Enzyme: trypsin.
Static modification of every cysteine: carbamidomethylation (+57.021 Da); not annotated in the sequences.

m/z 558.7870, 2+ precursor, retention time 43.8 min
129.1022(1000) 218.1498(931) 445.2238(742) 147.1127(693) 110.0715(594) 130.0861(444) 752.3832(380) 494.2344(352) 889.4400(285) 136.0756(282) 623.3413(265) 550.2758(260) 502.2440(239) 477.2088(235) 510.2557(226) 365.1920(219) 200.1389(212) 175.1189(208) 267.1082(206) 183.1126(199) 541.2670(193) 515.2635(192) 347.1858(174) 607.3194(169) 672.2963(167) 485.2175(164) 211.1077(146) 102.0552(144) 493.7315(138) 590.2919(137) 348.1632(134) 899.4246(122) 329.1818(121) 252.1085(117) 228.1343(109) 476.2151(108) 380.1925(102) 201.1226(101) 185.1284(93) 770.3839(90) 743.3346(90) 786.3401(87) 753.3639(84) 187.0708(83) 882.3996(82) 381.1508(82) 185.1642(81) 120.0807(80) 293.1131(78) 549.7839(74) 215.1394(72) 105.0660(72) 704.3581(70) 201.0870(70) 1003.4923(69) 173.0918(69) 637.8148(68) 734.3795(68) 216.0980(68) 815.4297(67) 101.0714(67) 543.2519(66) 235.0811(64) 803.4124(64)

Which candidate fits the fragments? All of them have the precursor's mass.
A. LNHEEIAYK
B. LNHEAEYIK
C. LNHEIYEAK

The peptide is LNHEIYEAK (C). Matched b and y ions per candidate: 10 for A, 10 for B and 15 for C.

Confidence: almost certain
Marked peaks:
  147.1127 y1
  218.1498 y2
  510.2557 y4
  623.3413 y5
  752.3832 y6
  889.4400 y7
  445.2238 y7(2+)
  1003.4923 y8
  502.2440 y8(2+)
  228.1343 b2
  365.1920 b3
  494.2344 b4
  607.3194 b5
  770.3839 b6
  899.4246 b7
  129.1022 y1-H2O
  130.0861 y1-NH3
  201.1226 y2-NH3
  329.1818 y3-H2O
  493.7315 y8-NH3(2+)
  211.1077 b2-NH3
  348.1632 b3-NH3
  477.2088 b4-NH3
  590.2919 b5-NH3
  882.3996 b7-NH3
  200.1389 a2
  549.7839 p-H2O(2+)
  550.2758 p-NH3(2+)
  173.0918 int EA-CO
  201.0870 int EA
  252.1085 int NH
  267.1082 int HE
  293.1131 int YE
  380.1925 int HEI
  381.1508 int NHE
  543.2519 int HEIY
  102.0552 E immonium
  110.0715 H immonium
  136.0756 Y immonium